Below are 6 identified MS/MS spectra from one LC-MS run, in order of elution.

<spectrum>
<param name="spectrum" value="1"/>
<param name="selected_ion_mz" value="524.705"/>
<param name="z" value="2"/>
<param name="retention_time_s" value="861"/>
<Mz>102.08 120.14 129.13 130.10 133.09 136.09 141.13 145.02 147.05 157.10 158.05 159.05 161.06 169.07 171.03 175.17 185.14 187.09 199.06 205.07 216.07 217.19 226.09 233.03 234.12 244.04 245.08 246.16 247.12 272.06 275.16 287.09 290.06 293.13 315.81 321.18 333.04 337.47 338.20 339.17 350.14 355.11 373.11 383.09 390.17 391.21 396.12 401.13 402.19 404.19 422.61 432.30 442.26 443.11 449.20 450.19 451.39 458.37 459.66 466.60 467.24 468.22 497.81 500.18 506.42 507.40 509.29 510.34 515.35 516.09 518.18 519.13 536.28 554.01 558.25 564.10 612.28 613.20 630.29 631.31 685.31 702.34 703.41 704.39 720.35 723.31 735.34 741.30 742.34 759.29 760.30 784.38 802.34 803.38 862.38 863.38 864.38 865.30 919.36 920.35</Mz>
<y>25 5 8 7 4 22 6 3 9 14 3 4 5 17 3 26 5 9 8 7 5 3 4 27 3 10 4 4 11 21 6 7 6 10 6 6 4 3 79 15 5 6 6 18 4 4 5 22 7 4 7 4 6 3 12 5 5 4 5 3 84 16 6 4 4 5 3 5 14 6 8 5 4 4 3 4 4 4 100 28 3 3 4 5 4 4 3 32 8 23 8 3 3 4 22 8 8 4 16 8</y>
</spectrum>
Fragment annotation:
* 175.17 = y(1) +R
* 338.20 = y(2) +Y
* 467.24 = y(3) +E
* 630.29 = y(4) +Y
* 759.29 = y(5) +E
* 862.38 = y(6) +C
* 919.36 = y(7) +G
* 187.09 = b(2) +EG
* 290.06 = b(3) +C
* 157.10 = y(1)-H2O
* 321.18 = y(2)-NH3
* 449.20 = y(3)-H2O
* 612.28 = y(4)-H2O
* 741.30 = y(5)-H2O
* 169.07 = b(2)-H2O
* 272.06 = b(3)-H2O
* 401.13 = b(4)-H2O
* 564.10 = b(5)-H2O
* 102.08 = a(1)
* 159.05 = a(2)
* 136.09 = Y immonium
* 402.19 = b(4)-H2O M+1
* 468.22 = y(3) M+1
* 631.31 = y(4) M+1
* 760.30 = y(5) M+1
* 863.38 = y(6) M+1
* 920.35 = y(7) M+1
Top hit: EGCEYEYR
Match confidence: highly likely
Other candidates: n/a
Precursor neutral mass: 1047.395 Da

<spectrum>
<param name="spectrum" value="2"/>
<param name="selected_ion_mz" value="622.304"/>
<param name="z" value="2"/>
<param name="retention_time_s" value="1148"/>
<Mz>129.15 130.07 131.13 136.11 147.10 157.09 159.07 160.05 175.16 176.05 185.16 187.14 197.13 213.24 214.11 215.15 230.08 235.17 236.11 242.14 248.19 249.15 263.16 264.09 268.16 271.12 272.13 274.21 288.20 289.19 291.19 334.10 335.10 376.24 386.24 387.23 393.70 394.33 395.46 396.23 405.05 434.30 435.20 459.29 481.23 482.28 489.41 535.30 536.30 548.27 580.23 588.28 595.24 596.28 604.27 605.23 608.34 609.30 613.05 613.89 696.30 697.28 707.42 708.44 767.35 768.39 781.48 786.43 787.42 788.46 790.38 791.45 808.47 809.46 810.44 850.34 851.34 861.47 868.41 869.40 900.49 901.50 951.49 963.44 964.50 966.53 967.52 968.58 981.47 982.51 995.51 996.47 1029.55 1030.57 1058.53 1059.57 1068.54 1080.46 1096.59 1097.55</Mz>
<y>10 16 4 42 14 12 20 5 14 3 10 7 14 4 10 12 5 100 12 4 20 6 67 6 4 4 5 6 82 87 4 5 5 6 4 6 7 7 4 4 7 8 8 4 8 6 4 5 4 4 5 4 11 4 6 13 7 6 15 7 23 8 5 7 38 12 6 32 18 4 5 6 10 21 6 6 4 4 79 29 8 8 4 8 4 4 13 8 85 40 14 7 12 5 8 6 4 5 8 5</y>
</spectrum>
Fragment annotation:
* 147.10 = y(1) +K
* 291.19 = y(3) +GS
* 481.23 = y(5) +SC
* 595.24 = y(6) +N
* 696.30 = y(7) +T
* 767.35 = y(8) +A
* 868.41 = y(9) +T
* 981.47 = y(10) +I
* 263.16 = b(2) +YV
* 376.24 = b(3) +I
* 548.27 = b(5) +TA
* 129.15 = y(1)-H2O
* 130.07 = y(1)-NH3
* 274.21 = y(3)-NH3
* 289.19 = y(6)-H2O 2+
* 963.44 = y(10)-H2O
* 459.29 = b(4)-H2O
* 235.17 = a(2)
* 596.28 = y(6) M+1
* 697.28 = y(7) M+1
* 768.39 = y(8) M+1
* 869.40 = y(9) M+1
* 982.51 = y(10) M+1
Top hit: YVITATNSCGSK
Match confidence: highly likely
Other candidates: n/a
Precursor neutral mass: 1242.593 Da

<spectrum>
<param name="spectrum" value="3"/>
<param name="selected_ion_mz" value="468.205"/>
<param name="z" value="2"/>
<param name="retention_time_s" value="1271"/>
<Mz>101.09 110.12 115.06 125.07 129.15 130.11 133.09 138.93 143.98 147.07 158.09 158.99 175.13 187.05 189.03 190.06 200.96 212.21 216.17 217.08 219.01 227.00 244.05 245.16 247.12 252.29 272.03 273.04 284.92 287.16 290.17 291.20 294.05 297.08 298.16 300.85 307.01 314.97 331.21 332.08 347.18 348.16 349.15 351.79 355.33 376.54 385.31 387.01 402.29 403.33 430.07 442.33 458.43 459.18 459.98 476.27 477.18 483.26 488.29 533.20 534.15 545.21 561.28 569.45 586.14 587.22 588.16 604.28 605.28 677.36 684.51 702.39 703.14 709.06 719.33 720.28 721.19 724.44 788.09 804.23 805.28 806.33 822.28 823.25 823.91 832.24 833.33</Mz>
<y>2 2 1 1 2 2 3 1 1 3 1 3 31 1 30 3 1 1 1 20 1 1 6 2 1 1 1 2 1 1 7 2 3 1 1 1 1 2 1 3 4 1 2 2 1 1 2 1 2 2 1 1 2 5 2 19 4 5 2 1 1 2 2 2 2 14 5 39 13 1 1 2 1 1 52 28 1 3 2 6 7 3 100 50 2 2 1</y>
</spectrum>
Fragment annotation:
* 175.13 = y(1) +R
* 290.17 = y(2) +D
* 476.27 = y(3) +W
* 604.28 = y(4) +Q
* 719.33 = y(5) +D
* 822.28 = y(6) +C
* 217.08 = b(2) +IC
* 332.08 = b(3) +D
* 587.22 = y(4)-NH3
* 804.23 = y(6)-H2O
* 805.28 = y(6)-NH3
* 189.03 = a(2)
* 158.99 = W immonium
* 477.18 = y(3) M+1
* 588.16 = y(4)-NH3 M+1
* 605.28 = y(4) M+1
* 720.28 = y(5) M+1
* 806.33 = y(6)-NH3 M+1
* 823.25 = y(6) M+1
Top hit: ICDQWDR
Match confidence: highly likely
Other candidates: n/a
Precursor neutral mass: 934.395 Da

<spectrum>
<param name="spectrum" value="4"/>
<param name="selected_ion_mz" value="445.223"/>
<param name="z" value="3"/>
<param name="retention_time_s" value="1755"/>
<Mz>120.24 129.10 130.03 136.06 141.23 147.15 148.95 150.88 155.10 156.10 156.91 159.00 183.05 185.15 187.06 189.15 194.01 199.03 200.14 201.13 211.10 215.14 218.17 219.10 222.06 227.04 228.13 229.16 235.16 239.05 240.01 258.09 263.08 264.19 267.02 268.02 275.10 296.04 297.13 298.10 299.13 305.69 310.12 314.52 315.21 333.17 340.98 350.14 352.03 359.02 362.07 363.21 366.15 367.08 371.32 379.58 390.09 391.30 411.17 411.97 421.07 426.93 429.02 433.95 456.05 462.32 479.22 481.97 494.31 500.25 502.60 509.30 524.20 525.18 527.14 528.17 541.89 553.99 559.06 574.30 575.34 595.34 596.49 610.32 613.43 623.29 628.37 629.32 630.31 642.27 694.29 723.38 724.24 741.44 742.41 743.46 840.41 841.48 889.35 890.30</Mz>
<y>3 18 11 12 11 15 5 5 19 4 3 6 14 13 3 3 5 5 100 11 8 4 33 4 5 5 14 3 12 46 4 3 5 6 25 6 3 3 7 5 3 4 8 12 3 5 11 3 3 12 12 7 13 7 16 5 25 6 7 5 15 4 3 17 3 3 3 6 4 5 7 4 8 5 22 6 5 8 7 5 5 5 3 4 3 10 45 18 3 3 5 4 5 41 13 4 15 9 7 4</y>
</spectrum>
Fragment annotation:
* 147.15 = y(1) +K
* 218.17 = y(2) +A
* 333.17 = y(3) +D
* 390.09 = y(4) +G
* 527.14 = y(5) +H
* 628.37 = y(6) +T
* 314.52 = y(6) 2+
* 741.44 = y(7) +I
* 371.32 = y(7) 2+
* 840.41 = y(8) +V
* 421.07 = y(8) 2+
* 228.13 = b(2) +NI
* 494.31 = b(4) +CY
* 129.10 = y(1)-H2O
* 509.30 = y(5)-H2O
* 211.10 = b(2)-NH3
* 200.14 = a(2) or y(2)-H2O
* 136.06 = Y immonium
* 528.17 = y(5) M+1
* 629.32 = y(6) M+1
* 742.41 = y(7) M+1
* 841.48 = y(8) M+1
Top hit: NICYVITHGDAK
Match confidence: highly likely
Other candidates: n/a
Precursor neutral mass: 1332.647 Da

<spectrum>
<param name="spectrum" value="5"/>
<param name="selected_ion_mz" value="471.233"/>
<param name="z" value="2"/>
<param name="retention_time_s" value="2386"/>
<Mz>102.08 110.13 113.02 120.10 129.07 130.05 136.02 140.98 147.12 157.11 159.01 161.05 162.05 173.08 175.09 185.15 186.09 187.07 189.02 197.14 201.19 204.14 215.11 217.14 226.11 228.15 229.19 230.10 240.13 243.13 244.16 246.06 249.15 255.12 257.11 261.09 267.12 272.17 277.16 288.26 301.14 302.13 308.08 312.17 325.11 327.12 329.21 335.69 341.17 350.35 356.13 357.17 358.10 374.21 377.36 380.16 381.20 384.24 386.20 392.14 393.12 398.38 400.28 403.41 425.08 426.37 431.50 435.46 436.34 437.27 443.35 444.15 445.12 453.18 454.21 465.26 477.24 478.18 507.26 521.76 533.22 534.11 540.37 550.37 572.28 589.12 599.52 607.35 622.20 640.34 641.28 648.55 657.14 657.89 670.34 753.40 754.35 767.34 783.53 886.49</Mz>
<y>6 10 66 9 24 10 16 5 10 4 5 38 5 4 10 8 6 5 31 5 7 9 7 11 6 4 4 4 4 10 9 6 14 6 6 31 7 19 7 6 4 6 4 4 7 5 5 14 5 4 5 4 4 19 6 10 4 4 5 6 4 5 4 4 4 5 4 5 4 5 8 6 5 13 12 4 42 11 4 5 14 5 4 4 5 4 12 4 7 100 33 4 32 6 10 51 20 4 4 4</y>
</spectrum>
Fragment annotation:
* 147.12 = y(1) +K
* 204.14 = y(2) +G
* 261.09 = y(3) +G
* 374.21 = y(4) +L
* 477.24 = y(5) +C
* 640.34 = y(6) +Y
* 753.40 = y(7) +I
* 189.02 = b(2) +GM
* 302.13 = b(3) +I
* 465.26 = b(4) +Y
* 129.07 = y(1)-H2O
* 243.13 = y(3)-H2O
* 161.05 = a(2)
* 136.02 = Y immonium
* 478.18 = y(5) M+1
* 641.28 = y(6) M+1
* 754.35 = y(7) M+1
Top hit: GMIYCLGGK
Match confidence: highly likely
Other candidates: n/a
Precursor neutral mass: 940.451 Da

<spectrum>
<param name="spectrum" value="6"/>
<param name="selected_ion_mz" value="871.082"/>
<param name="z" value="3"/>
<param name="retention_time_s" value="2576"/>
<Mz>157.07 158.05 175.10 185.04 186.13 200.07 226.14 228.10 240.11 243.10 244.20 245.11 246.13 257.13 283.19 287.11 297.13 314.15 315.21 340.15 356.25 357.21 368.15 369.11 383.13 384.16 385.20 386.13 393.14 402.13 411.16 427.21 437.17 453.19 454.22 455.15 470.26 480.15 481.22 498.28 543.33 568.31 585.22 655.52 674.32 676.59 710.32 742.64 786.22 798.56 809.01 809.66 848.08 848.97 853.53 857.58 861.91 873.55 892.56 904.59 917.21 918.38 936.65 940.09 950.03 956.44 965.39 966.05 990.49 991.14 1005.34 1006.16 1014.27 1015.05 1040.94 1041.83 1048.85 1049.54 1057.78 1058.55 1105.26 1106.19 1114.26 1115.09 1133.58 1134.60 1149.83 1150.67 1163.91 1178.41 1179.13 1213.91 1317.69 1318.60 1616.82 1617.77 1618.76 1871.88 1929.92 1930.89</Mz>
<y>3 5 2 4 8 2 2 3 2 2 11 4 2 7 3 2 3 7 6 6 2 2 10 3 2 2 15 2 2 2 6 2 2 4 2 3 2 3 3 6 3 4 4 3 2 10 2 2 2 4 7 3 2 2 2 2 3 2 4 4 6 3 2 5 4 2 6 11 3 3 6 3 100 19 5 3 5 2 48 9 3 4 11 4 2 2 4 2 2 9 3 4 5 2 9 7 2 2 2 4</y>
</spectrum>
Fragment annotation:
* 244.20 = y(2) +PK
* 543.33 = y(5) +VEA
* 1133.58 = y(10)
* 1317.69 = y(12) +AI
* 1616.82 = y(15) +PSD
* 809.01 = y(15) 2+
* 1929.92 = y(18) +PSE
* 965.39 = y(18) 2+
* 1014.27 = y(19) 2+ +P
* 676.59 = y(19) 3+
* 1057.78 = y(20) 2+ +S
* 1114.26 = y(21) 2+ +I
* 1178.41 = y(23) 2+ +GA
* 186.13 = b(2) +NA
* 257.13 = b(3) +A
* 314.15 = b(4) +G
* 385.20 = b(5) +A
* 498.28 = b(6) +I
* 585.22 = b(7) +S
* 226.14 = y(2)-H2O
* 427.21 = y(4)-NH3
* 368.15 = b(5)-NH3
* 481.22 = b(6)-NH3
* 568.31 = b(7)-NH3
* 674.32 = b(15)-H2O 2+
* 470.26 = a(6)
* 369.11 = b(5)-NH3 M+1
* 386.13 = b(5) M+1
* 1318.60 = y(12) M+1
* 1617.77 = y(15) M+1
Top hit: NAAGAISPPSEPSDAITCRDDVEAPK
Match confidence: highly likely
Other candidates: n/a
Precursor neutral mass: 2610.224 Da

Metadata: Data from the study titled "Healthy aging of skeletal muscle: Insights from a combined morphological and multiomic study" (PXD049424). The sample is from Homo sapiens. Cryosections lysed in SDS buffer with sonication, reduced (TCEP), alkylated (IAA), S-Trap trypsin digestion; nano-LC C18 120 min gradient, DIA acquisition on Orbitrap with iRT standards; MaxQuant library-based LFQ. Conditions of this sample: material: skeletal muscle biopsy; clinical group: healthy (no neuromuscular disorder); extract: whole tissue protein lysate, tryptic digest. Protease: trypsin. Spectra were recorded on Orbitrap Fusion Lumos using HCD fragmentation. The fragment scans are low resolution (about ±0.5 m/z).